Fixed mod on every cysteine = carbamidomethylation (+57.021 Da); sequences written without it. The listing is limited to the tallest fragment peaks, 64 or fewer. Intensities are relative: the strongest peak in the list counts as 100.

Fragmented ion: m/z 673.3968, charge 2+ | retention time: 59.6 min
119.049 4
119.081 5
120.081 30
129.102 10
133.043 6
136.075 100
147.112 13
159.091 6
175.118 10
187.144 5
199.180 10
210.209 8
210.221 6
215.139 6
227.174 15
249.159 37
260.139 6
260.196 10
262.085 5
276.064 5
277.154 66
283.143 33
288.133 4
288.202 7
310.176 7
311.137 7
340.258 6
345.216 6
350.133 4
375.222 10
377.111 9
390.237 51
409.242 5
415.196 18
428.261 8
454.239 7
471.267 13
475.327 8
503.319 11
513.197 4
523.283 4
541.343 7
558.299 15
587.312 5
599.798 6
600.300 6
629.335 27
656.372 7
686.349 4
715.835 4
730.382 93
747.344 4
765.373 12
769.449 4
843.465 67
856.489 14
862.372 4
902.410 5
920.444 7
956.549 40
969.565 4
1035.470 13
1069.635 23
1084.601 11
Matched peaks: 175.118 (y1+), 471.267 (y4+), 558.299 (y5+), 629.335 (y6+), 730.382 (y7+), 843.465 (y8+), 956.549 (y9+), 1069.635 (y10+), 277.154 (b2+), 390.237 (b3+), 503.319 (b4+), 454.239 (y4-NH3+), 249.159 (a2+), 475.327 (a4+), 187.144 (int. IT-CO), 199.180 (int. LL-CO), 215.139 (int. IT), 227.174 (int. LL), 340.258 (int. LLL), 136.075 (immonium Y)
Candidate sequences:
#1 YLLLITASPQAR | 99%
Calculated monoisotopic mass: 1344.7765 Da
Intensity explained: 63%
Source protein: Uncharacterized protein LOC116307005 (LOC116307005, A0A6P8J4T9)
Residues: 5498-5509
Measured neutral mass: 1344.779 Da
Stretches of unproven order: Y1-L2, P9-A11
Probable second peptide in the scan: TCDLSLDIPGVR, charge 2, m/z 673.34; its peaks: 262.085 (b2+), 377.111 (b3+), 428.261 (y4+), 541.343 (y5+), 656.372 (y6+), 769.449 (y7+), 856.489 (y8+), 969.565 (y9+), 1084.601 (y10+)

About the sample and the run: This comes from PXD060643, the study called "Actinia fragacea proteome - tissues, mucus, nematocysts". The analysed material came from Actinia fragacea. Sample conditions: material: nematocysts; extract: SDT buffer protein extract, trypsin digest. Proteins were digested with trypsin. Note that the instrument was Q Exactive HF.